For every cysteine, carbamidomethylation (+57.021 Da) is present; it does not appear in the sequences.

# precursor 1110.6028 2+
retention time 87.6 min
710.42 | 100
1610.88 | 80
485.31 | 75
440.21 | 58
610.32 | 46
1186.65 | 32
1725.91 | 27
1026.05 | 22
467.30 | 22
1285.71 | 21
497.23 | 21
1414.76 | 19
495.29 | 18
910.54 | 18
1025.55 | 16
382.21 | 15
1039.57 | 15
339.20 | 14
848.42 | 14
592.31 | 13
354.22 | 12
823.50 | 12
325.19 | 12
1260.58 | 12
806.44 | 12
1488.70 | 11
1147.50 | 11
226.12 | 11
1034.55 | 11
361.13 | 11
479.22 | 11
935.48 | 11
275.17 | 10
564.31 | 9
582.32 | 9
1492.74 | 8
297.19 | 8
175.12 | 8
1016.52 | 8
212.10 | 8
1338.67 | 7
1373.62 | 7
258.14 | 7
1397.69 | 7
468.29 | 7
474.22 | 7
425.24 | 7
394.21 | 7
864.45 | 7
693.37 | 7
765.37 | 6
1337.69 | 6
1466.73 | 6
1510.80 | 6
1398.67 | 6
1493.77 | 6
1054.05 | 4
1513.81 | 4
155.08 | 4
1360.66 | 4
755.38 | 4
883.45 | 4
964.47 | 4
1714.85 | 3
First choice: LGPGGLDPVEVFESLPQPLQK, probability 99%
Formula: C102H162N24O31 | Calculated monoisotopic mass: 2219.1838 Da | Explained intensity: 78% | Bonds covered: 16 of 20 | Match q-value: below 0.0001 | Residues the ladder does not order: P3-G4, P16-Q17, P18-L19, Q20-K21
Assignments: 710.42 y6; 1610.88 y14; 485.31 y4; 440.21 PGGLD internal; 610.32 b7; 1186.65 y10; 1725.91 y15; 1026.05 y19²⁺ isotope; 467.30 y4-H2O; 1285.71 y11; 1414.76 y12; 495.29 b6; 910.54 y8; 1025.55 y19²⁺; 382.21 b5; 1039.57 y9; 339.20 LPQ internal; 592.31 b7-H2O; 354.22 a5; 823.50 y7; 325.19 b4; 806.44 b9; 226.12 PQ internal; 1034.55 b11; 935.48 b10; 275.17 y2; 564.31 PQPLQ internal; 582.32 a7; 297.19 a4; 212.10 GPG internal; 258.14 y2-NH3; 1397.69 b14; 425.24 LDPV internal; 1054.05 y20²⁺; 1513.81 y13; 155.08 GP internal

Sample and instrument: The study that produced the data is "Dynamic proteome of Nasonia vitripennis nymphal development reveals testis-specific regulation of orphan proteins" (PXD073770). The sample derives from Nasonia vitripennis. Proteolysis was carried out with trypsin. The data come from Q Exactive HF.